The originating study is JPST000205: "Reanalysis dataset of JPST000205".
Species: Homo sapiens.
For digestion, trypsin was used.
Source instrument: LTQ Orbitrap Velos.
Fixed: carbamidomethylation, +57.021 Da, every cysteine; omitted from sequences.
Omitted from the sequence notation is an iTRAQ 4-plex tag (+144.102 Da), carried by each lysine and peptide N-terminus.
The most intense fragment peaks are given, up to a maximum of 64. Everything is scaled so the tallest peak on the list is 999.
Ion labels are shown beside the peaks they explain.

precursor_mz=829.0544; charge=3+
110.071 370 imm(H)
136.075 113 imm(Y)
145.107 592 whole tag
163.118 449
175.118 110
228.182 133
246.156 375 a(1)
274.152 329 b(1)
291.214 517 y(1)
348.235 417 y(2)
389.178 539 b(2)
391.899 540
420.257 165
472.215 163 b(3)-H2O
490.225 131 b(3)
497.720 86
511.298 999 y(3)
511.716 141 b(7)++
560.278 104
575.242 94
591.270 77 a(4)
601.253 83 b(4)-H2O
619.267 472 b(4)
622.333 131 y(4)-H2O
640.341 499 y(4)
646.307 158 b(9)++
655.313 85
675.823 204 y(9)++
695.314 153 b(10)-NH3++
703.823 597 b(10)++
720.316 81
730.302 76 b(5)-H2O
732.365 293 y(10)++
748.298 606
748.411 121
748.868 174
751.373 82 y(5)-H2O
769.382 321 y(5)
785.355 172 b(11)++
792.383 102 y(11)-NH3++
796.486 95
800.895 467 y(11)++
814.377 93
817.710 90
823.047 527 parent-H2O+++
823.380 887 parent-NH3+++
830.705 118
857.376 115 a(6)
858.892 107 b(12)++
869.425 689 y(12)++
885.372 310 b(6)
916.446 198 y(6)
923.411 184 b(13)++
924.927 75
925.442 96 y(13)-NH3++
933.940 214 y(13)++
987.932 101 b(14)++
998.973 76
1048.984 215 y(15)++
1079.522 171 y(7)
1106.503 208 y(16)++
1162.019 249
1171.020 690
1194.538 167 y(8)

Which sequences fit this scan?
EDTEEHHLRDYFEEYGK
P(correct): 99%
Lower-ranked matches: nothing close

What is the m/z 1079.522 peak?
The annotation at m/z 1079.522 is y(7), which stands for the last 7 residues (YFEEYGK), charge 1+.

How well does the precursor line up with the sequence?
Using the theoretical m/z of 829.0552, one obtains an error of -0.9 ppm.

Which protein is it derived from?
Heterogeneous nuclear ribonucleoproteins A2/B1 (HNRNPA2B1, P22626), residues 121 to 137.

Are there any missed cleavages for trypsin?
1: after R9.